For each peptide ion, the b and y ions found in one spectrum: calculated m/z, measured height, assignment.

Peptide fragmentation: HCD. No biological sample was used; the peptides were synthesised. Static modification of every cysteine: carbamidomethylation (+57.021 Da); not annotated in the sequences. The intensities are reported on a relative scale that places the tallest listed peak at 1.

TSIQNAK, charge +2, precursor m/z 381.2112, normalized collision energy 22
147.11	0.06 [y1+]
189.09	0.38 [b2+]
218.15	0.07 [y2+]
287.17	0.13 [y5++]
302.17	0.01 [b3+]
330.69	0.08 [y6++]
332.19	0.12 [y3+]
460.25	0.43 [y4+]
573.34	1.00 [y5+]
660.37	0.49 [y6+]

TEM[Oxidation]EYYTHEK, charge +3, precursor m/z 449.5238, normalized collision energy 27
147.11	0.15 [y1+]
207.11	0.05 [y3++]
231.10	0.54 [b2+]
257.63	0.10 [y4++]
276.16	0.24 [y2+]
339.17	0.20 [y5++]
378.13	0.11 [b3+]
413.21	0.44 [y3+]
420.70	0.18 [y6++]
485.22	0.13 [y7++]
507.18	0.26 [b4+]
514.26	0.93 [y4+]
558.74	1.00 [y8++]
600.73	0.02 [b9++]
623.26	0.21 [y9++]
670.24	0.13 [b5+]
677.33	0.87 [y5+]
833.30	0.02 [b6+]
840.39	0.52 [y6+]
969.43	0.23 [y7+]

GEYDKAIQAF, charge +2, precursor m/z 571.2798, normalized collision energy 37
166.09	1.00 [y1+]
187.07	0.26 [b2+]
237.12	0.30 [y2+]
350.13	0.05 [b3+]
365.18	0.03 [y3+]
465.16	0.08 [b4+]
593.26	0.08 [b5+]
664.29	0.39 [b6+]
677.40	0.03 [y6+]
777.38	0.20 [b7+]
792.43	0.03 [y7+]
905.44	0.05 [b8+]
955.49	0.03 [y8+]
976.47	0.02 [b9+]

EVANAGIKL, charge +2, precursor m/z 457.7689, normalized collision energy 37
132.10	0.10 [y1+]
229.12	0.14 [b2+]
260.20	1.00 [y2+]
373.28	0.08 [y3+]
430.30	0.19 [y4+]
501.34	0.22 [y5+]
615.38	0.12 [y6+]
686.42	0.29 [y7+]

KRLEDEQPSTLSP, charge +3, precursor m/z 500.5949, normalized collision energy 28
116.07	1.00 [y1+]
203.10	0.37 [y2+]
321.68	0.01 [b5++]
386.20	0.02 [b6++]
450.23	0.08 [b7++]
498.76	0.04 [b8++]
527.33	0.01 [b4+]
542.28	0.05 [b9++]
592.80	0.22 [b10++]
601.32	0.01 [y6+]
642.36	0.04 [b5+]
649.34	0.22 [b11++]
692.86	0.26 [b12++]
729.38	0.01 [y7+]
771.40	0.03 [b6+]
858.42	0.01 [y8+]
899.46	0.14 [b7+]
1184.59	0.02 [b10+]

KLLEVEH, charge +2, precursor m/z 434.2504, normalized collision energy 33
156.08	1.00 [y1+]
242.19	0.06 [b2+]
285.12	0.31 [y2+]
355.27	0.02 [b3+]
384.19	0.22 [y3+]
484.31	0.02 [b4+]
513.23	0.14 [y4+]
583.38	0.02 [b5+]
626.31	0.34 [y5+]
712.42	0.02 [b6+]
739.40	0.19 [y6+]

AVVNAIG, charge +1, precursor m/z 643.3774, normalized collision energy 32
171.11	0.43 [b2+]
189.12	0.13 [y2+]
260.16	0.04 [y3+]
270.18	0.22 [b3+]
374.20	0.05 [y4+]
384.22	0.36 [b4+]
455.26	1.00 [b5+]
568.35	0.06 [b6+]